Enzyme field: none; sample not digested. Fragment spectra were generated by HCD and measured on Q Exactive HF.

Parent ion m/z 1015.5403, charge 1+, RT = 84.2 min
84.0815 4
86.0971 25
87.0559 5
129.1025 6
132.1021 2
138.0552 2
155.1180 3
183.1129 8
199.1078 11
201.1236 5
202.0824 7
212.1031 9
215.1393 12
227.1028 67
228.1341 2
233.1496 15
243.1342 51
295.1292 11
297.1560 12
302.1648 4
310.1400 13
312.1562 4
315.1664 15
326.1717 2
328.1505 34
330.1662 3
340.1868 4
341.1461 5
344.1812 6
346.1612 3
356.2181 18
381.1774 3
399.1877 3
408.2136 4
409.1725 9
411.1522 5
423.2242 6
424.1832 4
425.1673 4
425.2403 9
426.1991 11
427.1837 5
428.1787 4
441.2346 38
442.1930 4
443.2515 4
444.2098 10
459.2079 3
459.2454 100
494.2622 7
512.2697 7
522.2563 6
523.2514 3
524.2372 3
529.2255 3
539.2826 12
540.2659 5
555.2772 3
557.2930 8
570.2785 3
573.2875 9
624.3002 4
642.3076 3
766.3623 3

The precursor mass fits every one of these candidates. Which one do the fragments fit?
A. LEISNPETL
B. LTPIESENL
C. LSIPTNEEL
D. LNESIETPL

Answer: A (LEISNPETL). For the b and y ions, the match counts are 8 for A, 2 for B, 2 for C and 5 for D.

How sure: confident, 99%
Matched peaks: 132.1021 = y1; 233.1496 = y2; 459.2454 = y4; 573.2875 = y5; 243.1342 = b2; 356.2181 = b3; 443.2515 = b4; 557.2930 = b5; 344.1812 = y3-H2O; 441.2346 = y4-H2O; 555.2772 = y5-H2O; 642.3076 = y6-H2O; 425.2403 = b4-H2O; 539.2826 = b5-H2O; 540.2659 = b5-NH3; 766.3623 = b7-NH3; 215.1393 = a2; 183.1129 = internal-IS-H2O; 199.1078 = internal-PE-CO; 201.1236 = internal-IS; 202.0824 = internal-SN; 212.1031 = internal-NP; 227.1028 = internal-PE; 297.1560 = internal-ISN-H2O; 310.1400 = internal-PET-H2O; 312.1562 = internal-EIS-H2O; 315.1664 = internal-ISN; 328.1505 = internal-PET; 330.1662 = internal-EIS; 341.1461 = internal-NPE; 428.1787 = internal-SNPE; 442.1930 = internal-NPET; 444.2098 = internal-EISN; 86.0971 = L/I immonium; 87.0559 = N immonium